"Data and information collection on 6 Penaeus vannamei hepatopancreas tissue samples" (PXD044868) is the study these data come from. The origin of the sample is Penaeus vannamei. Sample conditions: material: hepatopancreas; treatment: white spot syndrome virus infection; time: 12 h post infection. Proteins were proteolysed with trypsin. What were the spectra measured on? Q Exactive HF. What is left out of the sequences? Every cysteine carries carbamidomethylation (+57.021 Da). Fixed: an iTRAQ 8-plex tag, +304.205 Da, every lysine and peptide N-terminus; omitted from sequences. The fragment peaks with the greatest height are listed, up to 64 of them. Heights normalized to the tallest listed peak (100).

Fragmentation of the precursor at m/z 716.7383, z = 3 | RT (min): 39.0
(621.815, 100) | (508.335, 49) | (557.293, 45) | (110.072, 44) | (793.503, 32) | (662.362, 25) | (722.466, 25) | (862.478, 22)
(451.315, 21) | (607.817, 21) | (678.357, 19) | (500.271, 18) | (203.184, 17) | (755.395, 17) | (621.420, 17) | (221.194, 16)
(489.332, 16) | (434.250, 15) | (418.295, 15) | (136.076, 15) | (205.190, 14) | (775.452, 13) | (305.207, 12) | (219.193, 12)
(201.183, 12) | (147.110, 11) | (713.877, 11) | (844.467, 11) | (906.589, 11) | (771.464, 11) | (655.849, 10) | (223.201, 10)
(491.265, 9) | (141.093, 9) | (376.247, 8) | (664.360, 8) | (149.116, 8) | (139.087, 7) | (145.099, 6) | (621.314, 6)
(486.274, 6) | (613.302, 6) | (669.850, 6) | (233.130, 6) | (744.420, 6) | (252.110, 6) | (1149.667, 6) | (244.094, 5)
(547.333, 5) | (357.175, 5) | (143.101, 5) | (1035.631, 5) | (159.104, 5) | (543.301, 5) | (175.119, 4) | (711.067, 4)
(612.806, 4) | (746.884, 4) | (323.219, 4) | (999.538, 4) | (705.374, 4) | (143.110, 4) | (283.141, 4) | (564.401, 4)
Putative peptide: ELDLSHNEIATIGK
Confidence in the match: high, 99%
Mods: only the fixed ones
Elemental formula: C80[13C]14H158N24[15N]2O30
Monoisotopic mass: 2147.2048 Da
Intensity explained: 64%
Bonds covered: 13 of 13
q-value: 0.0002
From protein: Putative membrane glycoprotein LIG-1 (C7M84_001429, A0A3R7SXD1)
Protein positions: 320-333
Protein's organism: Penaeus vannamei
Observed mass: 2147.193 Da
Order taken from the database: none
Fragment matches: 451.315 is y1; 508.335 is y2; 621.420 is y3; 722.466 is y4; 793.503 is y5; 906.589 is y6; 1035.631 is y7; 1149.667 is y8; 434.250 is b1; 547.333 is b2; 662.362 is b3; 775.452 is b4; 862.478 is b5; 999.538 is b6; 500.271 is b6 2+; 557.293 is b7 2+; 621.815 is b8 2+; 678.357 is b9 2+; 713.877 is b10 2+; 844.467 is b5-H2O; 491.265 is b6-H2O 2+; 612.806 is b8-H2O 2+; 613.302 is b8-NH3 2+; 669.850 is b9-NH3 2+; 755.395 is b11-H2O 2+; 711.067 is p-NH3 3+; 244.094 is internal NE; 357.175 is internal NEI; 110.072 is imm(H)